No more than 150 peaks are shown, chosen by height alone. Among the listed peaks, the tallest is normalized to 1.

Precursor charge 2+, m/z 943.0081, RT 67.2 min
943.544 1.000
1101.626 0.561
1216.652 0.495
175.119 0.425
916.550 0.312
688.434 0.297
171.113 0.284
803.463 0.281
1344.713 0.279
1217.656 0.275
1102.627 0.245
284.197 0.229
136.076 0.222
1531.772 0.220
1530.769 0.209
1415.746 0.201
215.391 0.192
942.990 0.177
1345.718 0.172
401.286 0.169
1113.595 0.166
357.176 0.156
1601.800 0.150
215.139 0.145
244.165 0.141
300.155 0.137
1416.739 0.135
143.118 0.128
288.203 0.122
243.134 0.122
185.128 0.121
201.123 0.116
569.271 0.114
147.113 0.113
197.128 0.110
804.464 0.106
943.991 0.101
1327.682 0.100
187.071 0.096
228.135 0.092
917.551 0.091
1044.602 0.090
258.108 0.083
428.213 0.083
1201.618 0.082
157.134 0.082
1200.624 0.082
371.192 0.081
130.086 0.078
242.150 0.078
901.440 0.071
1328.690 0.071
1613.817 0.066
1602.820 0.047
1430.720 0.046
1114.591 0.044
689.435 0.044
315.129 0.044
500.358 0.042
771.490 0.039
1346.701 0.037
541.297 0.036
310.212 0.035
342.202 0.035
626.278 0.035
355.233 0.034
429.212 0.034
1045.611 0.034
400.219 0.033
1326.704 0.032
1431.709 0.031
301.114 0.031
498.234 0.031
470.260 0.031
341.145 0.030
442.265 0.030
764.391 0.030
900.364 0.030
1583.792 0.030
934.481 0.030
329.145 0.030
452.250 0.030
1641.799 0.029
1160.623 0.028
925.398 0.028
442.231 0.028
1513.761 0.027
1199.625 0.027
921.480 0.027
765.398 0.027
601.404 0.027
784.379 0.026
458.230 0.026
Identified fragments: 175.12 [y(1) +R], 288.20 [y(2) +L], 401.29 [y(3) +L], 500.36 [y(4) +V], 601.40 [y(5) +T], 688.43 [y(6) +S], 803.46 [y(7) +D], 916.55 [y(8) +L], 1044.60 [y(9) +Q], 1101.63 [y(10) +G], 1216.65 [y(11) +D], 1344.71 [y(12) +Q], 1415.75 [y(13) +A], 1530.77 [y(14) +D], 1601.80 [y(15) +A], 171.11 [b(2) +VA], 284.20 [b(3) +I], 355.23 [b(4) +A], 470.26 [b(5) +D], 541.30 [b(6) +A], 784.38 [b(8) +QD], 1199.63 [y(11)-NH3], 1326.70 [y(12)-H2O], 1327.68 [y(12)-NH3], 1583.79 [y(15)-H2O], 452.25 [b(5)-H2O], 143.12 [a(2)], 442.27 [a(5)], 157.13 [int. AI-CO], 185.13 [int. AI], 187.07 [int. AD], 201.12 [int. TV], 242.15 [int. QL], 258.11 [int. ADA], 300.16 [int. IAD], 301.11 [int. QDG], 315.13 [int. DAQ], 357.18 [int. QLD], 371.19 [int. AIAD], 689.44 [y(6) 13C], 804.46 [y(7) 13C], 917.55 [y(8) 13C], 1045.61 [y(9) 13C], 1102.63 [y(10) 13C], 1217.66 [y(11) 13C], 1328.69 [y(12)-NH3 13C], 1345.72 [y(12) 13C], 1416.74 [y(13) 13C], 1531.77 [y(14) 13C]
Suggested sequence: VAIADAQDGQLDSTVLLR (prob. 99%)
Modifications: none | Monoisotopic mass: 1883.9953 Da | Precursor mass error: +3.4 ppm | Order not shown by the fragments: V1-A2

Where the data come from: Sample details: organism: Homo sapiens (ancient); material: dental calculus; extract: demineralized, SP3 protein extraction. The sample was digested using trypsin. For these measurements the instrument was Q Exactive.